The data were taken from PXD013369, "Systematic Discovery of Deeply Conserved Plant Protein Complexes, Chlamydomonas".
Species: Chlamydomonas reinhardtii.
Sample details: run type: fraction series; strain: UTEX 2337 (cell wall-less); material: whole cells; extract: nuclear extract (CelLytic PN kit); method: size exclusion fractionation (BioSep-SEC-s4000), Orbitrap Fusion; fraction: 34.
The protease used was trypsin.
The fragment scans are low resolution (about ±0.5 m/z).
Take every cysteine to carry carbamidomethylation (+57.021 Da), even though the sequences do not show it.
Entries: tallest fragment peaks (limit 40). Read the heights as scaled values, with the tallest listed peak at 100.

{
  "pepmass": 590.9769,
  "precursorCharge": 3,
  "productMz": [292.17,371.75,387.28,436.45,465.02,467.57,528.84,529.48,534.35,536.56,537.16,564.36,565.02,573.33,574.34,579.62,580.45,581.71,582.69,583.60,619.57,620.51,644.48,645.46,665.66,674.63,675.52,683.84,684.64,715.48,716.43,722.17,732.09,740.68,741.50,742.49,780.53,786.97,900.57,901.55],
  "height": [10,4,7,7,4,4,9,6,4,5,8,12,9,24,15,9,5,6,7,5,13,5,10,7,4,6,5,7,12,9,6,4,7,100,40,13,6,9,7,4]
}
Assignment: YKLEAHEGQAAWVLR
How sure: confident
Not ruled out: none
Calculated mass: 1769.9213 Da
Error: -7.0 ppm
Bonds covered: 8 of 14
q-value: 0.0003
Taxon: Chlamydomonas reinhardtii
Neutral mass: 1769.909 Da
Order taken from the database: Y1-K2, L3-E4, A5-H6, W12-R15
Peak assignments:
- y(4), 573.33
- y(5), 644.48
- y(6), 715.48
- y(8), 900.57
- y(11)++, 619.57
- y(13)++, 740.68
- b(2), 292.17
- b(4), 534.35
- b(6)++, 371.75
- b(7)++, 436.45
- b(8)++, 465.02
- b(9)++, 528.84
- b(10)++, 564.36
- y(8) isotope, 901.55